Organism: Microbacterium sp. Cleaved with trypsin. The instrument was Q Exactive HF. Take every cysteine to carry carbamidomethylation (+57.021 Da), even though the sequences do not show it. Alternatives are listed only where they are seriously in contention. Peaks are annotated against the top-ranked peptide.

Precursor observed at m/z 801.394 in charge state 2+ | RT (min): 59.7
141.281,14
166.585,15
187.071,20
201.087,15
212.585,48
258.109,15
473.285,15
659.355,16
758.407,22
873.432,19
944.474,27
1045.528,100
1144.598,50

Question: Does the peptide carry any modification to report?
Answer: No.

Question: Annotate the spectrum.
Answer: 187.071 is GE internal | 201.087 is b2 | 258.109 is AGE internal | 473.285 is y5 | 659.355 is y7 | 758.407 is y8 | 873.432 is y9 | 944.474 is y10 | 1045.528 is y11 | 1144.598 is y12

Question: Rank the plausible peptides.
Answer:
- EAAGEVTADVADGGLAR [99%]

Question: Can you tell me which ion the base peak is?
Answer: m/z 1045.528 is due to y11, that is, the last 11 residues (TADVADGGLAR), charge 1+.